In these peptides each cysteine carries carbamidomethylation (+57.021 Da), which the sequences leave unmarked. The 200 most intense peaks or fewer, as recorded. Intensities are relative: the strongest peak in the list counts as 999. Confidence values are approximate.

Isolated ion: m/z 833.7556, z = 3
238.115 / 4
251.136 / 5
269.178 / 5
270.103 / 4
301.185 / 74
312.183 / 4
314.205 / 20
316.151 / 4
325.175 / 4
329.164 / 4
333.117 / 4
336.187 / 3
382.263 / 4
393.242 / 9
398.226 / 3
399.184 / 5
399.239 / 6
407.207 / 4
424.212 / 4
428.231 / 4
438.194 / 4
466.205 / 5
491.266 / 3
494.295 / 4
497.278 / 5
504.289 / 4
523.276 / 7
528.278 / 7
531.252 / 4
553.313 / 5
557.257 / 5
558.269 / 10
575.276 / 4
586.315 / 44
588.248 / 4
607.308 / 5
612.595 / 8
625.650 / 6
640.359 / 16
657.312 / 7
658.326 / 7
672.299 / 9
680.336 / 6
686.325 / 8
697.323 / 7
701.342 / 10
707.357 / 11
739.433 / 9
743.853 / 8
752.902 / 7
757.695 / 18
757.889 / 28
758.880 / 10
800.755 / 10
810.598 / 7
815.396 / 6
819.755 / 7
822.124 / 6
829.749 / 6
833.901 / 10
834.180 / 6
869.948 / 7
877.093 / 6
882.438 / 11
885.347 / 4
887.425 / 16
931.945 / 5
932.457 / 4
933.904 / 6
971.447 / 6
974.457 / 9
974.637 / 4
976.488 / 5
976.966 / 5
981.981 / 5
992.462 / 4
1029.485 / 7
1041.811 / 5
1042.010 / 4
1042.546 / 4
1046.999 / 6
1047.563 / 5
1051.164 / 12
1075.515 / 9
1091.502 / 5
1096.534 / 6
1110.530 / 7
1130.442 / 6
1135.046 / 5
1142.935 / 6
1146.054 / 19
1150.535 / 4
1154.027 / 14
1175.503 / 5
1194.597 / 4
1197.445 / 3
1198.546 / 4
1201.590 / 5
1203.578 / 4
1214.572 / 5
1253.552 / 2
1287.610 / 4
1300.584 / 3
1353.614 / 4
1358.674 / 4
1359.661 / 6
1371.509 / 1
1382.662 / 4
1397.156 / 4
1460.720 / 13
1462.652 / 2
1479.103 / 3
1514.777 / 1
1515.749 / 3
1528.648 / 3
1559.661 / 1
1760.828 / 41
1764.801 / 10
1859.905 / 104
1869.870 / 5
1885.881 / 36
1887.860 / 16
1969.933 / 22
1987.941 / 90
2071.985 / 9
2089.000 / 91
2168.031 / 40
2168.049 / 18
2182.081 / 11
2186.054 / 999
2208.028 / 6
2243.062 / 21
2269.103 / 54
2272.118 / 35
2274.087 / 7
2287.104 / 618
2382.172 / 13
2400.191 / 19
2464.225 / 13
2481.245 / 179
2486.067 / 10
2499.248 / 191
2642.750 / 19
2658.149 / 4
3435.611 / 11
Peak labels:
301.185	y3
314.205	b3
393.242	b4-18
399.184	y4-17
494.295	b5-18
586.315	y6
640.359	b6
672.299	int(PTQVMN[Deamidated])
701.342	y7
739.433	b7
757.889	y14(2+)
815.396	y15(2+)
887.425	y8
974.457	y9
976.966	b18-18(2+)
1042.546	b19(2+)
1135.046	y21-18(2+)
1358.674	y13
1514.777	y14
1760.828	y16
1859.905	y17
1969.933	y18-18
1987.941	y18
2071.985	y19-17
2089.000	y19
2168.049	y20-18
2182.081	b20-17
2186.054	y20
2269.103	y21-18
2287.104	y21
2382.172	y22-18
2400.191	y22
2499.248	precursor
Peptide matches: {"VLTPTQVMN[Deamidated]RPSSISWDGLDPGK": "high"}
Formula: C109H175N29O36S
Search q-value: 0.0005
Source protein: Phosphatidylethanolamine-binding protein 1 (Pebp1, P70296)
Species: Mus musculus

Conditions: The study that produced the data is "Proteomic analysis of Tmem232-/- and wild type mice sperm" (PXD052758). The sample was taken from Mus musculus. Sample conditions: material: sperm from caudal epididymis; time: 8 weeks old; multiplexed genotypes: Tmem232 knockout and wild type. Enzyme: trypsin. Recorded on timsTOF Pro. Multiply charged fragments may be listed at their singly charged m/z, since the data were charge-deconvoluted.